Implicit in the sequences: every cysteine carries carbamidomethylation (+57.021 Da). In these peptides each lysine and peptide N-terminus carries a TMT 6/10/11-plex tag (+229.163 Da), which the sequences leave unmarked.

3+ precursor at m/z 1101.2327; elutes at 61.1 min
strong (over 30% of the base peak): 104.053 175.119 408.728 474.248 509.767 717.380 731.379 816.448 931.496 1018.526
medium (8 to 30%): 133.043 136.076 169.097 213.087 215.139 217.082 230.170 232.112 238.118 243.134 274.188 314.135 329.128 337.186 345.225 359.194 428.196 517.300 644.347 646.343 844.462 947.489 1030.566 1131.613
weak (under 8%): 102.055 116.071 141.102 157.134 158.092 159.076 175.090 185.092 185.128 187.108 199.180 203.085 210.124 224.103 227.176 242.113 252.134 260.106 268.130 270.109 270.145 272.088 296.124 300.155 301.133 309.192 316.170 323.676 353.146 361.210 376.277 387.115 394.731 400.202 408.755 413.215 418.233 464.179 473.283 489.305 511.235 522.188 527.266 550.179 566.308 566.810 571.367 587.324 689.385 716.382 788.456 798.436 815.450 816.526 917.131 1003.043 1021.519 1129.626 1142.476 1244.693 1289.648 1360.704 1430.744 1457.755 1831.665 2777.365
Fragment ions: 175.119 is y1 +R | 274.188 is y2 +V | 345.225 is y3 +A | 473.283 is y4 +Q | 587.324 is y5 +N | 644.347 is y6 +G | 731.379 is y7 +S | 844.462 is y8 +L | 931.496 is y9 +S | 1030.566 is y10 +V | 1129.626 is y11 +V | 1360.704 is y13 +AC | 1457.755 is y14 +P | 361.210 is b1 +M | 418.233 is b2 +G | 517.300 is b3 +V | 646.343 is b4 +E | 717.380 is b5 +A | 816.448 is b6 +V | 947.489 is b7 +M | 1018.526 is b8 +A | 1131.613 is b9 +L | 1244.693 is b10 +L | 158.092 is y1-NH3 | 798.436 is b6-H2O | 489.305 is a3 | 689.385 is a5 | 788.456 is a6 | 141.102 is int PA-CO | 157.134 is int AL-CO | 159.076 is int GT | 169.097 is int PA | 175.090 is int MA-CO | 185.092 is int PD-CO | 185.128 is int AL | 187.108 is int VS | 199.180 is int LL-CO | 203.085 is int MA | 213.087 is int PD | 215.139 is int LE-CO | 217.082 is int DT | 227.176 is int LL | 232.112 is int CV-CO | 243.134 is int LE | 252.134 is int TPA-H2O | 260.106 is int CV | 270.145 is int TPA | 296.124 is int TPD-H2O | 300.155 is int VEA | 314.135 is int TPD | 316.170 is int MAL | 329.128 is int PAC | 413.215 is int NQAV | 428.196 is int PACV | 527.266 is int PACVV | 102.055 is imm(E) | 104.053 is imm(M) | 133.043 is imm(C(cam)) | 230.170 is tag ion
Peptide matches:
1) MGVEAVMALLEGTPDTPACVVSLSGNQAVR, high
Molecular formula: C137[13C]4H238N37[15N]O46S3
Calculated mass: 3300.6719 Da
Error: +1.3 ppm
From protein: ATP-dependent 6-phosphofructokinase, muscle type (Pfkm, P47857)
Residues: 316-345
Organism: Mus musculus
Precursor neutral mass: 3300.676 Da

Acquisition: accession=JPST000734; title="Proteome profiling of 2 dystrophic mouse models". Sample from Mus musculus. Experimental condition: strain: C57BL/6 background; material: tibialis anterior muscle; health: mixed: healthy and Duchenne muscular dystrophy models; time: 80 weeks of age; multiplexed genotypes: wild type, mdx, mdx52 (3 mice each); fraction: IEF fraction 24. enzyme=trypsin. The peptide ions were fragmented by HCD; the mass spectrometer was Q Exactive.